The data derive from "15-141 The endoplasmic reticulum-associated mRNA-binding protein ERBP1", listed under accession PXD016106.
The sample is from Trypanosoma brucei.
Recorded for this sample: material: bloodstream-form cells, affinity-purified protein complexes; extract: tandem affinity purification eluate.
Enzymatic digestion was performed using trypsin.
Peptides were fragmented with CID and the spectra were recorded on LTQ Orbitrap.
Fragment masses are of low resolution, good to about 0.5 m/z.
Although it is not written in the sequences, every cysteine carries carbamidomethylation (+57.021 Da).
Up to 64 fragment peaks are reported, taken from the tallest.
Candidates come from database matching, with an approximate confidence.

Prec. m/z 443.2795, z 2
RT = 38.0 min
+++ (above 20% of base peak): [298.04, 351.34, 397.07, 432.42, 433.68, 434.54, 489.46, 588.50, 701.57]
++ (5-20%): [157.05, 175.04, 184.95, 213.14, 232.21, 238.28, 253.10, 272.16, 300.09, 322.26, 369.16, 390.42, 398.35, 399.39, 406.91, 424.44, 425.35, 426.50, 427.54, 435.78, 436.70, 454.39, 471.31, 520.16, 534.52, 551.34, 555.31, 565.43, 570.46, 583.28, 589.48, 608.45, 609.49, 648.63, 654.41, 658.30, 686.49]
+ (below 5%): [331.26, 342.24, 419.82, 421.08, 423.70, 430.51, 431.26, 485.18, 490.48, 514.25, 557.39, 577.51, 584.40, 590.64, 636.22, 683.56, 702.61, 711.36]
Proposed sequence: ALIVGTVGR
Estimated confidence: high, 99%
PTMs: none
Chemical formula: C39H72N12O11
Monoisotopic mass: 884.5444 Da
Precursor error: +0.1 ppm
Share of listed intensity explained: 51%
Protein: Guanine nucleotide-binding beta subunit-like protein (Tb11.02.2510, Q385S8)
Protein's organism: Trypanosoma brucei
Observed mass: 884.544 Da
Order not shown by the fragments: A1-L2
Fragment matches: 175.04 y1, 184.95 b2, 232.21 y2, 298.04 b3, 331.26 y3, 351.34 y7++, 432.42 y4, 434.54 prec-H2O++, 454.39 b5, 471.31 y5-H2O, 489.46 y5, 490.48 y5 isotope, 555.31 b6, 570.46 y6-H2O, 588.50 y6, 589.48 y6 isotope, 654.41 b7, 701.57 y7, 702.61 y7 isotope, 711.36 b8